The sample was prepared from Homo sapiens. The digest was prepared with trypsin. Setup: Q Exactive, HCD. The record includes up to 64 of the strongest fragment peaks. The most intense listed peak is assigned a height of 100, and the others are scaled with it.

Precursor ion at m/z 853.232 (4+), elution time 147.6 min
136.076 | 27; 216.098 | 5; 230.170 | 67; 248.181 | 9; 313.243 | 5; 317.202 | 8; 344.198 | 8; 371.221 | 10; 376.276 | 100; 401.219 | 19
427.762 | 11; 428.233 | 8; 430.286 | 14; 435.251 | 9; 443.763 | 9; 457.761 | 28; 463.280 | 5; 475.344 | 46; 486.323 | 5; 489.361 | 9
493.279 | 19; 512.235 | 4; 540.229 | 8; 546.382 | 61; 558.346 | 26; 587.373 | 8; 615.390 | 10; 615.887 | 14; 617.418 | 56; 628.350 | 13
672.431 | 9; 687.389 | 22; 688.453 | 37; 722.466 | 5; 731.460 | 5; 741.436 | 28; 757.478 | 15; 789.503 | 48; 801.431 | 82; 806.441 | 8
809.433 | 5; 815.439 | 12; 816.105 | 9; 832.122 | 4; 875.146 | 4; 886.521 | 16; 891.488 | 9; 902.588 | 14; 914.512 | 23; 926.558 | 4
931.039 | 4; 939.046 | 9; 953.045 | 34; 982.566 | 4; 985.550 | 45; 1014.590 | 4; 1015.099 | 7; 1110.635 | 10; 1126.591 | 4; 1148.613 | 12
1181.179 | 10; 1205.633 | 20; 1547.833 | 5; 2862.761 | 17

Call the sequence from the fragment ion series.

Charge 4+ and m/z 853.232 put the neutral mass of the precursor at 3408.899 Da.

Reading from the C-terminal end, the y series starts at water plus a proton (19.018):
y1 376.276: +357.258 = K(+229.16)
y2 475.344: +99.068 = V
y3 546.382: +71.038 = A
y4 617.418: +71.036 = A
y5 688.453: +71.035 = A
y6 789.503: +101.050 = T
y7 902.588: +113.085 = L/I
MH+ minus the last y ion: 2507.32 = a gap (residues unknown)

Start at 1.007 (a proton) and follow the b series from the N-terminus:
b1 317.202: +316.195 = S with the terminal +229.16
b2 430.286: +113.084 = L/I
b3 558.346: +128.060 = Q
b4 687.389: +129.043 = E
b5 801.431: +114.042 = N
b6 914.512: +113.081 = L/I
b7 985.550: +71.038 = A
b8 1148.613: +163.063 = Y
b9 1205.633: +57.020 = G
b(n) 1547.833: +342.200 = a gap consistent with R + W

Between the cleavages of b 1547.833 and y 902.588, by the precursor mass: 960.49 = a gap (residues unknown)

Reading, N- to C-terminus: (+229.16)-SLQENLAYG{342.200}{960.49}LTAAAVK(+229.16) (unresolved stretches are given as masses). Mass does not tell L from I, so L stands for either.

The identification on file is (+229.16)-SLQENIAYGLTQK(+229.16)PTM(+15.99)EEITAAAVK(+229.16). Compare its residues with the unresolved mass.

The gap of 342.200 is LTQ, calculated 342.190.
The gap of 960.49 is K(+229.16)PTM(+15.99)EE, calculated 960.479.
Whole peptide: calculated 3408.878 Da, measured 3408.899.

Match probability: 90%
Peak identities:
136.076	Y immonium
230.170	tag ion
317.202	b1
376.276	y1
430.286	b2
475.344	y2
486.323	int(QK(+229.16))
546.382	y3
558.346	b3
587.373	int(TQK(+229.16))
617.418	y4
687.389	b4
688.453	y5
789.503	y6
801.431	b5
886.521	a6
902.588	y7
914.512	b6
953.045	b13^2
985.550	b7
1148.613	b8
1205.633	b9
1547.833	b12